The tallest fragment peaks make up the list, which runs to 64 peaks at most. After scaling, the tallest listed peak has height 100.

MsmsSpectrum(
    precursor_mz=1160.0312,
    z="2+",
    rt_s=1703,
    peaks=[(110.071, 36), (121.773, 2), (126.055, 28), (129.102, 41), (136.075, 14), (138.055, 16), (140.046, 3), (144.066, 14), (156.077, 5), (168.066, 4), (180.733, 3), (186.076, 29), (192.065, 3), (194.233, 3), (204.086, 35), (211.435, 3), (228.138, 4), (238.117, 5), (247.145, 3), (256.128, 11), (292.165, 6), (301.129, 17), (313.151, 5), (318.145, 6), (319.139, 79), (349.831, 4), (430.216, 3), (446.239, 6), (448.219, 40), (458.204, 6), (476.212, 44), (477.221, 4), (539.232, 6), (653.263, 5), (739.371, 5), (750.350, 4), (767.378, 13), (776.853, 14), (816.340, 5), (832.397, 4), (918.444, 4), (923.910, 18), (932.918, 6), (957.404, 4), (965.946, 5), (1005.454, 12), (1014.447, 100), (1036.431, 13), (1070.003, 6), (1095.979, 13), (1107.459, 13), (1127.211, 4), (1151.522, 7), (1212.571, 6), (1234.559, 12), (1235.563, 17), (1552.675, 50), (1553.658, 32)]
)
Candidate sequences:
  KYPGTGYPGYKAGYYNGYHY, probability 99%
Bond coverage: 11 of 19 | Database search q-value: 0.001 | Protein match: Prisilkin-39-like (LOC103518540, A0A1S3DIT0) | Taxon: Diaphorina citri | Precursor neutral mass: 2318.048 Da | Order taken from the database: P3-G4, T5-Y7, P8-Y10, G13-Y14, G17-Y18, H19-Y20
What each peak is: 110.071 Imm-H; 136.075 Imm-Y; 238.117 internal PGT-H2O; 256.128 internal PGT; 292.165 b2; 301.129 y2-H2O; 313.151 internal PGTG; 318.145 internal YPG; 319.139 y2; 446.239 b4; 476.212 internal PGTGY; 539.232 y4; 653.263 y5; 750.350 b7-NH3; 767.378 b7; 776.853 y13++; 816.340 y6; 957.404 y17-NH3++; 1005.454 y18-H2O++; 1014.447 y18++; 1036.431 y8; 1095.979 y19++; 1107.459 y9; 1151.522 prec-NH3++; 1235.563 y10; 1552.675 y13

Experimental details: Sample organism: Diaphorina citri. These are peptides measured without any protease digest. Spectra from Orbitrap Fusion Lumos.